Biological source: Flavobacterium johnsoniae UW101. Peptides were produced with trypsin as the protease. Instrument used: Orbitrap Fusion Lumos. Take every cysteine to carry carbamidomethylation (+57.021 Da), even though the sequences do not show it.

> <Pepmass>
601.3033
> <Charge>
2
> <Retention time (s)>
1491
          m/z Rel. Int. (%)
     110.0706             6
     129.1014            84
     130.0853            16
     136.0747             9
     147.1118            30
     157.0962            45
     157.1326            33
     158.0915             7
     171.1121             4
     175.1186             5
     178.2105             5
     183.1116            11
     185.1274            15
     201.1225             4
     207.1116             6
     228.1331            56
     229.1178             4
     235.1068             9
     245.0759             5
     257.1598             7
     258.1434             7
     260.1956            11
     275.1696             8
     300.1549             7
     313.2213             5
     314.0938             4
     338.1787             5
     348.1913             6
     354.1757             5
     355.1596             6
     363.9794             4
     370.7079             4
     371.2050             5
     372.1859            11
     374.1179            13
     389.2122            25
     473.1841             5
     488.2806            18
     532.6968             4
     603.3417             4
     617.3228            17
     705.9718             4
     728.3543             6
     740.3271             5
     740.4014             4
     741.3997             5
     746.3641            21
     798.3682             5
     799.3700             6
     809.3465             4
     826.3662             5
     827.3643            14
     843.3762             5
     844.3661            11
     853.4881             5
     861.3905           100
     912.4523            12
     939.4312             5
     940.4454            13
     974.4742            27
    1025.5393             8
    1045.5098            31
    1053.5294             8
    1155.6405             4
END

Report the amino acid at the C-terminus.
Lysine, K.

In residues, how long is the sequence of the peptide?
Length: 11 residues.

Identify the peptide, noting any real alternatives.
GVAIDEEVNQK
How sure: confident

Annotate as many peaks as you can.
- a(2), 129.10
- y(1)-NH3, 130.09
- y(1), 147.11
- b(2), 157.10
- internal AI-CO, 157.13
- internal VA, 171.11
- internal AI, 185.13
- internal ID-CO, 201.12
- b(3), 228.13
- internal ID, 229.12
- internal DE, 245.08
- y(2)-H2O, 257.16
- y(2)-NH3, 258.14
- y(2), 275.17
- internal AID, 300.15
- y(3)-H2O, 371.21
- y(3)-NH3, 372.19
- internal DEE, 374.12
- y(3), 389.21
- internal DEEV, 473.18
- y(4), 488.28
- y(5), 617.32
- y(6)-H2O, 728.35
- y(6), 746.36
- y(7)-H2O, 843.38
- y(7)-NH3, 844.37
- y(7), 861.39
- y(8), 974.47
- y(9), 1045.51